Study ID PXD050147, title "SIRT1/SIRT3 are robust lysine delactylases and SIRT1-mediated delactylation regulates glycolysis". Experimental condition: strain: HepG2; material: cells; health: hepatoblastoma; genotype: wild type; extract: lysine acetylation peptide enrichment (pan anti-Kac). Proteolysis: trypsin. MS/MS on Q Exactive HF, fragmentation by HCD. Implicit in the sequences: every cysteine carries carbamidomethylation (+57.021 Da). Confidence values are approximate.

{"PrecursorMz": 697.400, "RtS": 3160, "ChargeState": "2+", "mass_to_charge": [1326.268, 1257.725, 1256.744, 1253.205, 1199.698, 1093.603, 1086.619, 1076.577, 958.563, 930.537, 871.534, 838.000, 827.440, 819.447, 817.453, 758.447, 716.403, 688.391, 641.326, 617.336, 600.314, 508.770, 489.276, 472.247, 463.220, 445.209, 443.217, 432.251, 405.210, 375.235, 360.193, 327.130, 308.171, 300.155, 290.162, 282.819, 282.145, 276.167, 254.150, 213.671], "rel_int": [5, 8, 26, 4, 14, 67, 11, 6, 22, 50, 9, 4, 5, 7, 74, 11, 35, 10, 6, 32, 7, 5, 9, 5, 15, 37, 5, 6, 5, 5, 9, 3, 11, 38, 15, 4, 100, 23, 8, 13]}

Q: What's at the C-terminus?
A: It is arginine (R).

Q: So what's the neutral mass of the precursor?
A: The expression (m/z − 1.00728) × 2 evaluates to 1392.785 Da.

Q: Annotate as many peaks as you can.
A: 375.235 [y3], 432.251 [y4], 758.447 [y7], 871.534 [y8], 958.563 [y9], 1086.619 [y10], 1199.698 [y11], 308.171 [b3], 290.162 [b3-H2O], 688.391 [precursor-H2O^2]

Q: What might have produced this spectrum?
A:
1) HGLQSLGK(+42.01)VGISR 0.99

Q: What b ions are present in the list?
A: b3.

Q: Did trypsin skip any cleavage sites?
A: None.

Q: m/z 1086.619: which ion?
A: The signal at m/z 1086.619 is annotated y10: the last 10 residues (QSLGKVGISR), charge 1+.

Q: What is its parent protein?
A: Protein PRRC2C (PRRC2C, Q9Y520), residues 40 to 52.